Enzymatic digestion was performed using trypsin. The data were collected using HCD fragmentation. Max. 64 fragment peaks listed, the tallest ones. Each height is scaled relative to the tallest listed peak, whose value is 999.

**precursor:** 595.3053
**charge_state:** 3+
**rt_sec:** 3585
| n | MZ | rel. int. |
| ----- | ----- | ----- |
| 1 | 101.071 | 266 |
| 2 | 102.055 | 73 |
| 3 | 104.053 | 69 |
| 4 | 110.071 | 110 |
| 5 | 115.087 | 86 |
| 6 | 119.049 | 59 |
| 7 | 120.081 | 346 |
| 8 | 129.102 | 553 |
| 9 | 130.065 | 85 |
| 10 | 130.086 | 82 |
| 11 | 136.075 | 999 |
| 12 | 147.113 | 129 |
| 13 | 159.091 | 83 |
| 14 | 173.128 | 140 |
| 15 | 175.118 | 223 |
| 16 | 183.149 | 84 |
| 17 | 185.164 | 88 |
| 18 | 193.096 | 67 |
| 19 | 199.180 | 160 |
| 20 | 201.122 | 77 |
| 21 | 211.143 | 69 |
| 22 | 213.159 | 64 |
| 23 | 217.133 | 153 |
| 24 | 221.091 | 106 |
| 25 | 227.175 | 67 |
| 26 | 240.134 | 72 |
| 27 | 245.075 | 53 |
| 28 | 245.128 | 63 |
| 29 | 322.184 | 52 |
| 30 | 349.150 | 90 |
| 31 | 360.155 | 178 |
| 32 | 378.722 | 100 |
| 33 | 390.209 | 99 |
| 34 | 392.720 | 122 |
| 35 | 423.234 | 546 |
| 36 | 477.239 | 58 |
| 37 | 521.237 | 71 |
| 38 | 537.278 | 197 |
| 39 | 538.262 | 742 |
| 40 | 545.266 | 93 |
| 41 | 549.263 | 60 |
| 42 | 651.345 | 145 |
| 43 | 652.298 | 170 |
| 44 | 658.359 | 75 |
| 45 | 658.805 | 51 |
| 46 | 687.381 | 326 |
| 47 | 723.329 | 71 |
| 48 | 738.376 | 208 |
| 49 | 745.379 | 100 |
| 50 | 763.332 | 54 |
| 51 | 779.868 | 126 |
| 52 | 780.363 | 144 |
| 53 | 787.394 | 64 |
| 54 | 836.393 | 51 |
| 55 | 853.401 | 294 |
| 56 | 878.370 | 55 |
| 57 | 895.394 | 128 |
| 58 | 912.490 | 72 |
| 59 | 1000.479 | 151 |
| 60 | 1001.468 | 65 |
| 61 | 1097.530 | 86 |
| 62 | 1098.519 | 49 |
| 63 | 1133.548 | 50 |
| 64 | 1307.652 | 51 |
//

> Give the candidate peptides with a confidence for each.
YGQKPLPFDSLN[Deamidated]TFR
Estimated probability: 99%

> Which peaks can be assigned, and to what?
ion	m/z
immonium Q	101.071
immonium F	120.081
immonium Y	136.075
internal SL-CO	173.128
y1+	175.118
internal PL-CO	183.149
a2+	193.096
internal SL	201.122
internal PL	211.143
internal PF-CO	217.133
b2+	221.091
internal PF	245.128
y2+	322.184
b3+	349.150
internal PFD	360.155
b7++	392.720
y3+	423.234
b4+	477.239
y4-NH3+	521.237
y4+	538.262
y9++	549.263
y5+	651.345
b6+	687.381
y6+	738.376
y7+	853.401
y8+	1000.479
y9+	1097.530
b10+	1133.548
y11+	1307.652

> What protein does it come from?
Sperm microtubule inner protein 8 (SPMIP8, Q6URK8), residues 186 to 200.